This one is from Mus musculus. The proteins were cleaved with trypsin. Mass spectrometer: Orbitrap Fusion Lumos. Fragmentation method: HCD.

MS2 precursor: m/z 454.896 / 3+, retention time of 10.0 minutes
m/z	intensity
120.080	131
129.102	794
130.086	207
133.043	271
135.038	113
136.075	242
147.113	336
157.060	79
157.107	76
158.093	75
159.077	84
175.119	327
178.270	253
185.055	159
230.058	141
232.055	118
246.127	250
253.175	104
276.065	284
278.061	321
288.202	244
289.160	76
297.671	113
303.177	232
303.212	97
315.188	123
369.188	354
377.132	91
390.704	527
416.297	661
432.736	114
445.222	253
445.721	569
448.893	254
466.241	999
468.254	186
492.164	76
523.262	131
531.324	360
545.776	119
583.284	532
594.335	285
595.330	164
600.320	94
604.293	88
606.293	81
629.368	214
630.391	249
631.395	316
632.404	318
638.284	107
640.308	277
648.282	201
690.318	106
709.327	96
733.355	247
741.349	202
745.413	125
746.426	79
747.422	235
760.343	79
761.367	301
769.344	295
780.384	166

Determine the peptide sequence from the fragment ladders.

Since the precursor at m/z 454.896 has charge 3+, its neutral mass is 1361.666 Da.

y fragments, read from the C-terminus, starting with one water and one proton (19.018):
y1 175.119: +156.101 = R
y2 303.177: +128.058 = Q
y3 466.241: +163.064 = Y
y4 594.335: +128.094 = K
Interval from the last y ion to the full peptide (MH+): 768.34 = an open gap

In the b series, reading runs from the N-terminus and begins at a proton (1.007):
b? 369.188: +368.181 = an open gap
b? 468.254: +99.066 = V
b? 583.284: +115.030 = D
b? 640.308: +57.024 = G
b? 769.344: +129.036 = E

Putting the steps together: [368.181 Da]VDGEKYQR. This is not a full sequence.

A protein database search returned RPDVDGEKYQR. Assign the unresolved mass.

368.181 = RPD (calculated 368.181)
Its calculated mass is 1361.669 Da, and the precursor gives 1361.666.

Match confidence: high, 99%
Annotation: [(136.075, "immonium Y"), (157.107, "y1-H2O+"), (158.093, "y1-NH3+"), (175.119, "y1+"), (289.160, "y4-NH3++"), (297.671, "y4++"), (303.177, "y2+"), (369.188, "b3+"), (390.704, "y6++"), (448.893, "precursor-H2O+++"), (466.241, "y3+"), (468.254, "b4+"), (583.284, "b5+"), (594.335, "y4+"), (640.308, "b6+"), (741.349, "a7+"), (769.344, "b7+")]